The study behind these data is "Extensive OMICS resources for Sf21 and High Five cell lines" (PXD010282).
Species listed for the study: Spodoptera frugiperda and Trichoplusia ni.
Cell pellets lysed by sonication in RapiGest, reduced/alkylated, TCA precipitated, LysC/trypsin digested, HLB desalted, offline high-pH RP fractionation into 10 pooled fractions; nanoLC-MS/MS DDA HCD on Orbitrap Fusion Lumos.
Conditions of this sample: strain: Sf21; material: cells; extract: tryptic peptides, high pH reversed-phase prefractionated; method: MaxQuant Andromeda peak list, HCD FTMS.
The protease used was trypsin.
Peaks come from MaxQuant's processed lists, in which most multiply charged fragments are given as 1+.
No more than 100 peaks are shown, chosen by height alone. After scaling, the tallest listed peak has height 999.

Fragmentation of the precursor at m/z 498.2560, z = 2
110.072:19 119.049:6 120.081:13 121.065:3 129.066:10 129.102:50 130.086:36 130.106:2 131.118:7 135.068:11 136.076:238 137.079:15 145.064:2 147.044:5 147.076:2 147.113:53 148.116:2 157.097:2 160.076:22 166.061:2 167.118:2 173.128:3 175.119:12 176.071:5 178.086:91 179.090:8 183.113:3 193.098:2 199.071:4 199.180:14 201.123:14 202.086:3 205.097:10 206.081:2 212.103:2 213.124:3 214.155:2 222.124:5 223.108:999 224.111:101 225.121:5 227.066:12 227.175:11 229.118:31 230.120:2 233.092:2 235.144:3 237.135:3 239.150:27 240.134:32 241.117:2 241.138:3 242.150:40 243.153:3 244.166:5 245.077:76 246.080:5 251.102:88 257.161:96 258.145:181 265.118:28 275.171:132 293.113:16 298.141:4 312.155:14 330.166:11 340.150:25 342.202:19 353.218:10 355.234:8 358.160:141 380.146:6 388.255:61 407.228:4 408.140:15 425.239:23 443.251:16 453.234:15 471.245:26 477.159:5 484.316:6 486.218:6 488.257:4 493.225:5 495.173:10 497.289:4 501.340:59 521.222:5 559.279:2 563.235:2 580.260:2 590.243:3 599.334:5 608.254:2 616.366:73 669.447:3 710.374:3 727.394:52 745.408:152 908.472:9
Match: SYEDLIQK, almost certain, 99%
Mods: none
Formula: C44H70N10O16
Monoisotopic mass: 994.4971 Da
Bond coverage: 7 of 7
Observed mass: 994.497 Da
Fragment matches:
129.102: y1-H2O
130.086: y1-NH3
130.106: y1-H2O M+1
136.076: imm Y
137.079: imm Y M+1
147.113: y1
148.116: y1 M+1
199.180: LI-CO internal
201.123: DL-CO internal
214.155: IQ-CO internal
223.108: a2
224.111: a2 M+1
227.066: ED-H2O internal
227.175: LI internal
229.118: DL internal
230.120: DL internal M+1
233.092: b2-H2O
242.150: IQ internal
243.153: IQ internal M+1
245.077: ED internal
246.080: ED internal M+1
251.102: b2
257.161: y2-H2O
258.145: y2-NH3
265.118: YE-CO internal
275.171: y2
293.113: YE internal
340.150: EDL-H2O internal
342.202: DLI internal
355.234: LIQ internal
358.160: EDL internal
380.146: b3
388.255: y3
408.140: YED internal
471.245: EDLI internal
477.159: b4-H2O
484.316: y4-NH3
495.173: b4
501.340: y4
521.222: YEDL internal
580.260: a5
590.243: b5-H2O
599.334: y5-NH3
608.254: b5
616.366: y5
727.394: y6-H2O
745.408: y6
908.472: y7